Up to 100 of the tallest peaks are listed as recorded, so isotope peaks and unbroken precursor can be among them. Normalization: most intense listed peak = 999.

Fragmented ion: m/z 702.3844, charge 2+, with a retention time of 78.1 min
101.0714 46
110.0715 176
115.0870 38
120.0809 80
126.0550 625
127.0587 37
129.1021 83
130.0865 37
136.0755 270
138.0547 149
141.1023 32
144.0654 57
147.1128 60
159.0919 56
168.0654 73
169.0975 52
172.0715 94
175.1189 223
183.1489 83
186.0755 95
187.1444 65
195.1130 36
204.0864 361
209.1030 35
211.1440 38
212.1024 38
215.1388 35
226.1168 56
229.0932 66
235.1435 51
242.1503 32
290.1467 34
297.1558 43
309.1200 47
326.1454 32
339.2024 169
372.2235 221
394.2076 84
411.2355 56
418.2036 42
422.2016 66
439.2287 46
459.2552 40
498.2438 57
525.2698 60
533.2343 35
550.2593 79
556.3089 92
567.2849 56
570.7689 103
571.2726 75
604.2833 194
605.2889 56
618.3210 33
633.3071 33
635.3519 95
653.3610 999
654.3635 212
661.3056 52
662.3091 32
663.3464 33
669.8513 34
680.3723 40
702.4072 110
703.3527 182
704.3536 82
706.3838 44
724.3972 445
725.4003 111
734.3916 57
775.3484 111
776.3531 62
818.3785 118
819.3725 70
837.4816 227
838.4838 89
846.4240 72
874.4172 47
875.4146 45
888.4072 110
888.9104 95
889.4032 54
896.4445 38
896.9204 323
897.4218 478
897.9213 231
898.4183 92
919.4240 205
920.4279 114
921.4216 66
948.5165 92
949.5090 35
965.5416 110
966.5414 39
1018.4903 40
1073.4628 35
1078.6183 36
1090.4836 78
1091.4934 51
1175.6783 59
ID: NGGPLQIAPPSPQK [99%]
Mods: none
Formula: C62H102N18O19
Calculated mass: 1402.7569 Da
Precursor mass error: -1.9 ppm
Bond coverage: 11 of 13
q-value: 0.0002
Organism: Aedes aegypti
Neutral mass: 1402.754 Da
Order not fixed by the main ion series: N1-G2, P12-Q13
Peak annotations: y6 at 653.3610 | y7 at 724.3972 | y8 at 837.4816 | y3 at 372.2235 | y6 isotope at 654.3635 | internal PLQ at 339.2024 | y7 isotope at 725.4003 | y9 at 965.5416 | y6-H2O at 635.3519 | b2 at 172.0715 | y5 at 556.3089 | y9-NH3 at 948.5165 | y8 isotope at 838.4838 | y1-H2O at 129.1021 | b6-NH3 at 550.2593 | b3 at 229.0932 | b5-NH3 at 422.2016 | y1 at 147.1128 | y11 at 1175.6783 | b6 at 567.2849 | a5 at 411.2355 | b4-NH3 at 309.1200 | b5 at 439.2287 | immonium Q at 101.0714 | y7-H2O at 706.3838 | y4 at 459.2552 | b7 at 680.3723 | y9 isotope at 966.5414 | internal GGP at 212.1024 | y1-NH3 at 130.0865 | y10 at 1078.6183 | b7-NH3 at 663.3464 | b4 at 326.1454

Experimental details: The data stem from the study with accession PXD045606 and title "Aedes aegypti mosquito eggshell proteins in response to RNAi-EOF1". The sample under study is from Aedes aegypti aegypti. The protease here was trypsin. Spectra were acquired on Q Exactive Plus.